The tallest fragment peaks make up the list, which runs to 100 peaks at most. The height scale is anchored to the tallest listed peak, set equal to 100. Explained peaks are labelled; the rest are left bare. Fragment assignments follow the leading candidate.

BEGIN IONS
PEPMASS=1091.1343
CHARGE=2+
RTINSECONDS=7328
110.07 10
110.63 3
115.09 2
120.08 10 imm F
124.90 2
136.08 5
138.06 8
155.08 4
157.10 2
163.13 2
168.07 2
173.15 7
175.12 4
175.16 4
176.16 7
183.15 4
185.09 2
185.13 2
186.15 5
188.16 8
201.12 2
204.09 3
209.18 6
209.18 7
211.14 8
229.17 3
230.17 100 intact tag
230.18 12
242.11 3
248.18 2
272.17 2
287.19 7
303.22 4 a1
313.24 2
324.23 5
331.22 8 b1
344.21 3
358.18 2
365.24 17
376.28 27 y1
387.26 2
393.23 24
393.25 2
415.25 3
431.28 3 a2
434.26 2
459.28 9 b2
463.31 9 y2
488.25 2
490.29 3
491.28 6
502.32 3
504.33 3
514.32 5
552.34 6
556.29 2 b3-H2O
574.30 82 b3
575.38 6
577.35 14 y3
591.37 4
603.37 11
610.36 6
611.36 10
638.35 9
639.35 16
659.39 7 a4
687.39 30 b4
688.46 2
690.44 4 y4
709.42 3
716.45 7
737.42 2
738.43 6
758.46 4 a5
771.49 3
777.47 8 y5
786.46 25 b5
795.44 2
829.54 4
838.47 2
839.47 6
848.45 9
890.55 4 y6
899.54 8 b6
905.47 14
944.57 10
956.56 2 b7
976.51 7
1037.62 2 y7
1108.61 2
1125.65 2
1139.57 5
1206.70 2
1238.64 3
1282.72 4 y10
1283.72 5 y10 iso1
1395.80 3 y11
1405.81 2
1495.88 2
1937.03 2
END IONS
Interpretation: (tmt)-TQDIVLGTSFLSINSK(tmt)
Confidence: 0.99
Modifications: a TMT 6/10/11-plex tag on the N-terminus and a TMT 6/10/11-plex tag on K16; Molecular formula: C92[13C]8H167N21[15N]2O30; Precursor mass error: +3.8 ppm; Backbone bonds with an ion: 14 of 15; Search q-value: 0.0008; Source protein: Erbin (ERBIN, Q96RT1); Organism: Homo sapiens; Neutral mass: 2180.254 Da

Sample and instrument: Sample origin: Homo sapiens. The sample: run type: fraction series; material: cells; fraction: 7. The protease used was trypsin. The measurements used Q Exactive HF as the mass spectrometer and HCD for fragmentation.